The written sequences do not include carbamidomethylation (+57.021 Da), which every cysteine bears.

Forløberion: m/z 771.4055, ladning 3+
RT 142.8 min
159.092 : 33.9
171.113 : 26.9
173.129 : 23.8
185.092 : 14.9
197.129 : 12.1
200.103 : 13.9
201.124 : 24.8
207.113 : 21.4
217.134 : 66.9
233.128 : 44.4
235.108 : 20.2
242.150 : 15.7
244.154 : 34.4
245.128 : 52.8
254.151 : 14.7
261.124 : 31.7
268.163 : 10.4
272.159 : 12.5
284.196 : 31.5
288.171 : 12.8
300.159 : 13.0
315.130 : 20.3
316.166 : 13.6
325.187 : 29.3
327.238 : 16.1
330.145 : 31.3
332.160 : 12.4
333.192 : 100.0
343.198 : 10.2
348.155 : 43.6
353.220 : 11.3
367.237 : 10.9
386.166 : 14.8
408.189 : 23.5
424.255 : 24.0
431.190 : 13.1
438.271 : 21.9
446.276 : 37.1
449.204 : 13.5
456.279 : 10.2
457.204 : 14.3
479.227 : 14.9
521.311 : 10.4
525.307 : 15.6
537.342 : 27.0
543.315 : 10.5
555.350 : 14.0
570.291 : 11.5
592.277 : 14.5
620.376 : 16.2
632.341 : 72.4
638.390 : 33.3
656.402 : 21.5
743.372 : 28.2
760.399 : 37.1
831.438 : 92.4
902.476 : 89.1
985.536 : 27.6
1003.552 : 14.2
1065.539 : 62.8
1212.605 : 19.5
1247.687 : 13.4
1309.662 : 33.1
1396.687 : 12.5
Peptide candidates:
1. LGLATVTPYSPFYAAQGEIWK (prob. 99%)
Modifications: none; Molecular formula: C111H162N24O30; Theoretical neutral mass: 2311.1889 Da; Error: +2.5 ppm; Bond coverage: 15 of 20; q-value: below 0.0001; Protein match: VWFA domain-containing protein (kola-4, Q9XUT9); Precursor neutral mass: 2311.195 Da
Annotation: 159.09 [W immonium], 171.11 [b2], 173.13 [internal-TV-CO], 185.09 [internal-SP], 200.10 [internal-AQ], 201.12 [internal-TV], 207.11 [internal-YA-CO], 217.13 [internal-PF-CO], 233.13 [internal-PY-CO], 235.11 [internal-YA], 242.15 [internal-GLA], 245.13 [internal-PF], 254.15 [internal-ATV-H2O], 261.12 [internal-PY], 272.16 [internal-ATV], 284.20 [b3], 315.13 [internal-QGE], 316.17 [y2-NH3], 330.15 [internal-PYS-H2O], 332.16 [internal-SPF], 333.19 [y2], 343.20 [internal-GLAT], 348.16 [internal-PYS], 386.17 [internal-AQGE], 438.27 [b5-H2O], 446.28 [y3], 449.20 [internal-TPYS], 456.28 [b5], 479.23 [internal-PFYA], 537.34 [b6-H2O], 555.35 [b6], 592.28 [internal-PYSPF], 632.34 [y5], 638.39 [b7-H2O], 656.40 [b7], 743.37 [y6-NH3], 760.40 [y6], 831.44 [y7], 902.48 [y8], 985.54 [b10-H2O], 1003.55 [b10], 1065.54 [y9], 1212.61 [y10], 1309.66 [y11], 1396.69 [y12]

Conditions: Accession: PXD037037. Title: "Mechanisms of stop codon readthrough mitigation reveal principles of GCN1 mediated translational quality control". Species in the dataset: Caenorhabditis elegans and Homo sapiens. Digestion protease: trypsin. The spectra come from Q Exactive HF, and fragmentation was by HCD.